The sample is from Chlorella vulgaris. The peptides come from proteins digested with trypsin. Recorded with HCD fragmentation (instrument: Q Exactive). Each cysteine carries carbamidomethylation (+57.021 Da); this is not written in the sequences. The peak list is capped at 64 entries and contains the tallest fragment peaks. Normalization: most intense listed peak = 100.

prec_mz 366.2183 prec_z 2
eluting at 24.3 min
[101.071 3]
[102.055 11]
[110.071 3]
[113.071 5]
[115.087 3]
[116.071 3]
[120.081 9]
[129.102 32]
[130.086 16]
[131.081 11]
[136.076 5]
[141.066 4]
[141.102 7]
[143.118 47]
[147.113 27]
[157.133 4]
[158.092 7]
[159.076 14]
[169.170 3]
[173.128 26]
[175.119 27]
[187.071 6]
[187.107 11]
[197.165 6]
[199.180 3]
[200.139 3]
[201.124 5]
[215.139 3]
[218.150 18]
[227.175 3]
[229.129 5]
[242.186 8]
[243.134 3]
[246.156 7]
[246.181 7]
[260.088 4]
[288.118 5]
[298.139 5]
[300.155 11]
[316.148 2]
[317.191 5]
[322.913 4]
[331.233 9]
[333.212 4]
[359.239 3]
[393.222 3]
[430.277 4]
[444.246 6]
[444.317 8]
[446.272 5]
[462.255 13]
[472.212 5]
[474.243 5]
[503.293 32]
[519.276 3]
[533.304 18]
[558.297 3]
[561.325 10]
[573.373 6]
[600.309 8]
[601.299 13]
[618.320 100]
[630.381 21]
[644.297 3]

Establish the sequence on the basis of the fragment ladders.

The precursor ion at m/z 366.2183 carries charge 2+, so its neutral mass is 730.422 Da.

y ions: C-terminus first, starting mass water plus a proton (19.018):
y1 147.113: +128.095 = K
y2 218.150: +71.037 = A
y3 331.233: +113.083 = L/I
y4 444.317: +113.084 = L/I
y? 630.381: +186.064 = maybe W, or A + D, or E + G; order not shown
Step from the final y ion to the whole peptide (MH+): 101.05 = T

b ladder from the N-terminus, baseline proton = 1.007:
b2 159.076: +158.069 = maybe A + S, or G + T; order not shown
b3 288.118: +129.042 = E

The complement of y 630.381 lies 57.02 from b 159.076: G

For the matched peptide, TGELLAK, the calculated mass is 730.423 Da. The ladders do not distinguish L from I.

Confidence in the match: 0.99
Peaks accounted for:
y1	147.11
y2	218.15
y3	331.23
y4	444.32
y6	630.38
b2	159.08
b3	288.12
y1-H2O	129.10
y1-NH3	130.09
y2-H2O	200.14
y2-NH3	201.12
b2-H2O	141.07
a2	131.08
internal-GEL	300.16
imm. E	102.06